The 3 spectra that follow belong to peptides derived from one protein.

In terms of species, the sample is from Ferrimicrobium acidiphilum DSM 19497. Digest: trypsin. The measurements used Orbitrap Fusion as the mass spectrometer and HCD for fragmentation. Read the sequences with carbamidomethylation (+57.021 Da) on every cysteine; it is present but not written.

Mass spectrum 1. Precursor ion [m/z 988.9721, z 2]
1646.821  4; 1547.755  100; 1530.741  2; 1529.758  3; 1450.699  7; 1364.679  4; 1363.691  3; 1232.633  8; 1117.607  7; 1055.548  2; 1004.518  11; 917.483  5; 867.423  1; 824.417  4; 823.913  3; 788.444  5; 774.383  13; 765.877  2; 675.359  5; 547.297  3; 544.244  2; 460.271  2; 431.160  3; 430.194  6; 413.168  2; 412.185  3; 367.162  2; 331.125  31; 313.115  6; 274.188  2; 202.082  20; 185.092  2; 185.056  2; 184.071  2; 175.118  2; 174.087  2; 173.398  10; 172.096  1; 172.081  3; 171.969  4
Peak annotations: 174.087 [a2], 175.118 [y1], 184.071 [b2-H2O], 185.056 [b2-NH3], 185.092 [internal-PS], 202.082 [b2], 274.188 [y2], 313.115 [b3-H2O], 331.125 [b3], 412.185 [b4-H2O], 413.168 [b4-NH3], 430.194 [b4], 431.160 [internal-PSMD], 460.271 [y3], 544.244 [internal-PSMDL], 547.297 [y4], 675.359 [y5], 765.877 [y13-NH3^2], 774.383 [y13^2], 788.444 [y6], 823.913 [y14^2], 824.417 [y14^2 M+1], 917.483 [y7], 1004.518 [y8], 1117.607 [y9], 1232.633 [y10], 1450.699 [y12], 1529.758 [y13-H2O], 1530.741 [y13-NH3], 1547.755 [y13], 1646.821 [y14]
Leading candidate: NSEVPSMDLSEIQSWVR
How sure: 99%

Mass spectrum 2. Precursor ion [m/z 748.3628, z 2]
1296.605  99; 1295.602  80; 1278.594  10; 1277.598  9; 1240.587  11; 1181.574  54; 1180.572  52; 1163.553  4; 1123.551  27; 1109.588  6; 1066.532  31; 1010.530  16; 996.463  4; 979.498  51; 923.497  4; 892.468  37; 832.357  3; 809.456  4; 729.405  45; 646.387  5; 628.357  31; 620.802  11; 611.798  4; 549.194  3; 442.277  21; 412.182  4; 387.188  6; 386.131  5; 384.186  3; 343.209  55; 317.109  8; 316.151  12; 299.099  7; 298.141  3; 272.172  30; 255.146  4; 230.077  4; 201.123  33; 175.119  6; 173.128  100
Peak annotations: 173.128 [a2], 175.119 [y1], 201.123 [b2], 230.077 [internal-DGG], 255.146 [y2-NH3], 272.172 [y2], 298.141 [b3-H2O], 316.151 [b3], 317.109 [internal-DGGS], 343.209 [y3], 412.182 [b5-H2O], 442.277 [y4], 628.357 [y5], 729.405 [y6], 892.468 [y7], 979.498 [y8], 1066.532 [y9], 1123.551 [y10], 1163.553 [y11-NH3], 1180.572 [y11], 1181.574 [y11 M+1], 1277.598 [y12-H2O], 1278.594 [y12-H2O M+1], 1295.602 [y12], 1296.605 [y12 M+1]
Leading candidate: SLDGGSSYTWVAPR
How sure: 99%
Apparently also in the isolation window: VTGEVSNYSVTLAR, 2+, precursor 748.39. Ions: 387.188 [b4], 646.387 [y6], 809.456 [y7], 923.497 [y8], 1010.530 [y9], 1109.588 [y10]

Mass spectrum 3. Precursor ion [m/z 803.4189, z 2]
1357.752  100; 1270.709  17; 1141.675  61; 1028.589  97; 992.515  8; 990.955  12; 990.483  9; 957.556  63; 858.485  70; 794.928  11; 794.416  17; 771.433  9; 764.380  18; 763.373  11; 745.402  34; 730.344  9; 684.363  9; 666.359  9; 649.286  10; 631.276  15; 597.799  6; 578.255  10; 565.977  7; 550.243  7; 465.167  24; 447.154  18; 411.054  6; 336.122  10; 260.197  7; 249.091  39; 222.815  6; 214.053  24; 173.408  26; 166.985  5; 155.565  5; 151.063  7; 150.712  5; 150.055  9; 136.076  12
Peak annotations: 249.091 [b2], 260.197 [y2], 336.122 [b3], 447.154 [b4-H2O], 465.167 [b4], 578.255 [b5], 631.276 [b6-H2O], 649.286 [b6], 730.344 [b7-H2O], 745.402 [y6], 794.416 [precursor-H2O^2], 858.485 [y7], 957.556 [y8], 1028.589 [y9], 1141.675 [y10], 1270.709 [y11], 1357.752 [y12]
Leading candidate: TM[Oxidation]SELAVLNANWLK
How sure: 99%

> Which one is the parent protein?
glycine dehydrogenase (aminomethyl-transferring) (gcvPB, A0A0D8FXH1).

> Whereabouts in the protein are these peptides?
NSEVPSMDLSEIQSWVR (42-58), SLDGGSSYTWVAPR (321-334), TMSELAVLNANWLK (367-380).

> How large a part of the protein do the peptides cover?
They account for 45 of the protein's 504 residues (9%).